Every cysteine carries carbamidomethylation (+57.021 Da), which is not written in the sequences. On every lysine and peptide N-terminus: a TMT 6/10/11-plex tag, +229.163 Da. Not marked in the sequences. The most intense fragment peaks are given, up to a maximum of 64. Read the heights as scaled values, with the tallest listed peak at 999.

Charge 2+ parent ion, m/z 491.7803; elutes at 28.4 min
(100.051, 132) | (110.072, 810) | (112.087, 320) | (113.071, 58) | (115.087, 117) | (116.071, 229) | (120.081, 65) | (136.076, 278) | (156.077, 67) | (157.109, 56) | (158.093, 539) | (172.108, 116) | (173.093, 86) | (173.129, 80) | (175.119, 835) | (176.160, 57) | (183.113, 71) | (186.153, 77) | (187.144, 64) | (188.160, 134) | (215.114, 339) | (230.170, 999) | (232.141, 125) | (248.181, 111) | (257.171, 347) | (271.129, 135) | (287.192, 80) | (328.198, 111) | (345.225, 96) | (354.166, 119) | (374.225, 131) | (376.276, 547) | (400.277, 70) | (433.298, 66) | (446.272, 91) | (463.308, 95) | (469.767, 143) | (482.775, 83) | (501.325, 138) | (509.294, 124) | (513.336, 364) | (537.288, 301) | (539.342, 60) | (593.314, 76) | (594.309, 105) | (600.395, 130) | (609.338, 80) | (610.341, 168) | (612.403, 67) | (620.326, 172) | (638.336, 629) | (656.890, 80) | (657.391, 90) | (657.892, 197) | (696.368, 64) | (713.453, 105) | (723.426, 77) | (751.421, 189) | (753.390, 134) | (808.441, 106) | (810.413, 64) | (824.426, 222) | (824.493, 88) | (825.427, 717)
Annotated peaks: 175.12 y1; 232.14 y2; 345.23 y3; 446.27 y4; 609.34 y5; 696.37 y6; 287.19 b1; 374.23 b2; 537.29 b3; 638.34 b4; 751.42 b5; 808.44 b6; 157.11 y1-H2O; 158.09 y1-NH3; 215.11 y2-NH3; 328.20 y3-NH3; 620.33 b4-H2O; 509.29 a3; 610.34 a4; 723.43 a5; 482.78 precursor-H2O++; 112.09 imm(R-NH3); 136.08 imm(Y); 230.17 tag ion
Peptide call: GSYTLGR, probability 50%; GSYTIGR, probability 50%
These differ only by I and L, which have the same mass.
Measured neutral mass: 981.546 Da

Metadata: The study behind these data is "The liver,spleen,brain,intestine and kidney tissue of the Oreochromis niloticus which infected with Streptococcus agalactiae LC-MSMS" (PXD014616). Sample: Oreochromis niloticus niloticus. Sample details: fraction: 5. Digest: trypsin. Instrument used: Q Exactive. Fragmentation used: HCD.